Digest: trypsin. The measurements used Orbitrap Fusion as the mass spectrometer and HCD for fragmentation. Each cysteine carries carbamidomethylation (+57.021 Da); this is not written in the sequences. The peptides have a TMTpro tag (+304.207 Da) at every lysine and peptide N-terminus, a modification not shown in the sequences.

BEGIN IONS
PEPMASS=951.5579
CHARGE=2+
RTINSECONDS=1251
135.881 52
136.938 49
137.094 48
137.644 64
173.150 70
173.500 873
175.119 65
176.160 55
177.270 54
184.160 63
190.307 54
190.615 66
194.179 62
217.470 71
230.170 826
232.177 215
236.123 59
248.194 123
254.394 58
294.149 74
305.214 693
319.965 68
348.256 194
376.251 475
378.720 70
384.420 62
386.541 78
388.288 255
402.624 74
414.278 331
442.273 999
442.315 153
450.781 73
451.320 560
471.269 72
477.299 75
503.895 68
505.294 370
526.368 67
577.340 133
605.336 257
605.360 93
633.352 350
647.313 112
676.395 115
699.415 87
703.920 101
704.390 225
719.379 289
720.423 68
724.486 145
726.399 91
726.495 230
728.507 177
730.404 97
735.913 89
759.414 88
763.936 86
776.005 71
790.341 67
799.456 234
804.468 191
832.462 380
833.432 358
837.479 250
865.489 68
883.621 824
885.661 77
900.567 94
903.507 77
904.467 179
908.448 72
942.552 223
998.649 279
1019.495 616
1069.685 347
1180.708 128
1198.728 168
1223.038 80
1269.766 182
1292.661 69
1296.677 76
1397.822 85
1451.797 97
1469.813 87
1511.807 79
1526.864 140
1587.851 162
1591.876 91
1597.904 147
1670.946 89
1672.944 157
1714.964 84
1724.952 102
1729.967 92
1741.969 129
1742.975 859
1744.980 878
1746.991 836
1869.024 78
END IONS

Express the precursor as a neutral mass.
1901.101 Da, the result of (m/z minus 1.00728) times 2.

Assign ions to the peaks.
451.320 [y1 +K]; 883.621 [y2 +K]; 998.649 [y3 +D]; 1069.685 [y4 +A]; 1198.728 [y5 +E]; 1269.766 [y6 +A]; 1397.822 [y7 +Q]; 699.415 [y7++]; 1526.864 [y8 +E]; 763.936 [y8++]; 376.251 [b1 +A]; 505.294 [b2 +E]; 633.352 [b3 +Q]; 704.390 [b4 +A]; 833.432 [b5 +E]; 904.467 [b6 +A]; 1019.495 [b7 +D]; 1451.797 [b8 +K]; 726.399 [b8++]; 1180.708 [y5-H2O]; 348.256 [a1]; 477.299 [a2]; 605.360 [a3]; 676.395 [a4]; 942.552 [precursor-H2O++]; 305.214 [cleaved tag]

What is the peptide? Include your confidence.
- AEQAEADKK [0.99]

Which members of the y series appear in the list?
y1, y2, y3, y4, y5, y6, y7 and y8.